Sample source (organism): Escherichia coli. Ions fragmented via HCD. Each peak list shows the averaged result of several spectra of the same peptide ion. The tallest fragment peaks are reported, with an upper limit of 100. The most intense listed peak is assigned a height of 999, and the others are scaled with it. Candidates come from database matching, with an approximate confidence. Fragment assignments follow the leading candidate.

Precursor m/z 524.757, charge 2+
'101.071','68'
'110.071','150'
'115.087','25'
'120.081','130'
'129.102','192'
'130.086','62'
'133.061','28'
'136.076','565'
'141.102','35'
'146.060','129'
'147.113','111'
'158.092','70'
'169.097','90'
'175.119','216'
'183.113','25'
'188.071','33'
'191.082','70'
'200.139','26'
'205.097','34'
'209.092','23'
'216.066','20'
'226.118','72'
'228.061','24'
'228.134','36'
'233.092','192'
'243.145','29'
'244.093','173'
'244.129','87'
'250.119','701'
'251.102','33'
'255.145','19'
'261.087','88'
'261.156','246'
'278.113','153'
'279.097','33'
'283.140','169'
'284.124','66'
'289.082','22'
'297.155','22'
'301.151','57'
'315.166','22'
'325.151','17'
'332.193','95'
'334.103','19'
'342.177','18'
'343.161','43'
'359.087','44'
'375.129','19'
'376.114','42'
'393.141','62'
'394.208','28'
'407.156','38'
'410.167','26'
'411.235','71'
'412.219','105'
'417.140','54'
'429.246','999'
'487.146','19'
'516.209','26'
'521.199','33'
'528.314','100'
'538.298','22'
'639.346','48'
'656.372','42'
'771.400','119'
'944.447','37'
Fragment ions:
* 429.25 = y4
* 250.12 = a2
* 136.08 = immonium Y
* 261.16 = y2
* 129.10 = y1-H2O
* 244.09 = int. DQ
* 283.14 = int. PAN
* 278.11 = b2
* 771.40 = y7
* 147.11 = y1
* 412.22 = y4-NH3
* 528.31 = y5
* 332.19 = y3
* 169.10 = int. PA
* 261.09 = b2-NH3
* 244.13 = y2-NH3
* 411.24 = y4-H2O
* 101.07 = immonium Q
* 393.14 = b3
* 130.09 = y1-NH3
* 639.35 = y6-NH3
* 343.16 = int. DQV
* 376.11 = b3-NH3
* 656.37 = y6
* 407.16 = int. YDQ
* 228.13 = int. QV
* 141.10 = int. PA-CO
* 251.10 = int. YD-CO
* 521.20 = b4
* 279.10 = int. YD
* 243.15 = y2-H2O
* 200.14 = int. QV-CO
* 315.17 = y3-NH3
* 375.13 = b3-H2O
Candidate: NYDQVPANK
Confidence: 0.99
Calculated mass: 1047.4985 Da
Explained intensity: 73%